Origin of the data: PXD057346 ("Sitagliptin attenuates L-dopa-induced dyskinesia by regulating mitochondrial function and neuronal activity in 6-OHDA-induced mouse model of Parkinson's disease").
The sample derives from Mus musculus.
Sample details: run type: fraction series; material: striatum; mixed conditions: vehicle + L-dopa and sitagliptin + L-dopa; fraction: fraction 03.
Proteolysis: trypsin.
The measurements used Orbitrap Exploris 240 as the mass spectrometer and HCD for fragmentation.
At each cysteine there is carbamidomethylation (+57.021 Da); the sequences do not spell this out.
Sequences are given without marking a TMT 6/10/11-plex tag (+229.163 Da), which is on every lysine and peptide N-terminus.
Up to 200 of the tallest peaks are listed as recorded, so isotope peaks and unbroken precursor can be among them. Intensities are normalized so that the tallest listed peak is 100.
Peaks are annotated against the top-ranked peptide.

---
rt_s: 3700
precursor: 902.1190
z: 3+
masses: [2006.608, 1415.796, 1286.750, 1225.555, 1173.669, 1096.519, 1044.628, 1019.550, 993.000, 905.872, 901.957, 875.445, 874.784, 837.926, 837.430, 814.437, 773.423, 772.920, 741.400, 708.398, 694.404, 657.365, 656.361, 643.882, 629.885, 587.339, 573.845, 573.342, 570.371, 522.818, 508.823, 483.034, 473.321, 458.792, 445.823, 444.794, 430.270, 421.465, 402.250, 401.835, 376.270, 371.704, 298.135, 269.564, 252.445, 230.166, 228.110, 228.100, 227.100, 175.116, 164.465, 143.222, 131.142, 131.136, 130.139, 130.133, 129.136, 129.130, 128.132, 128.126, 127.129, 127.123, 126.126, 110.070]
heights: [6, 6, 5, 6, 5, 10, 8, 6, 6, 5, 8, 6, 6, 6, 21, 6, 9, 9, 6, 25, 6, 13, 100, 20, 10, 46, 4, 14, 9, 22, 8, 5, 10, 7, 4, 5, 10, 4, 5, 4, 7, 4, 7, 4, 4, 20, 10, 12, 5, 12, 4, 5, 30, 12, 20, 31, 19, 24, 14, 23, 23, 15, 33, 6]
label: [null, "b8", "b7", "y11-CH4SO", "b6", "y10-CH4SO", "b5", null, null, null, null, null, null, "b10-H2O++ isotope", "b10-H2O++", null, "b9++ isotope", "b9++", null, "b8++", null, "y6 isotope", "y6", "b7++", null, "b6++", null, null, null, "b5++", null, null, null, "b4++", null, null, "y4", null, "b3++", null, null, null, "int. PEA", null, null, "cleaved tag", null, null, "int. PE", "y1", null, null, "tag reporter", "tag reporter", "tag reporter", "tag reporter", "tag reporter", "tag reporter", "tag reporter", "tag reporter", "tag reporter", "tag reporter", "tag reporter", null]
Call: DKTLQELEEM(ox)QNDPEAIAR
Chance of being right: 99%
Runners-up: none close
Modifications: oxidation on M10 | Intensity explained: 76% | From protein: Vacuolar protein sorting-associated protein 37C (Vps37c, Q8R105) | Residues: 6-24 | Observed mass: 2703.335 Da | Order not shown by the fragments: D1-T3, M10-D13, P14-E15, A16-A18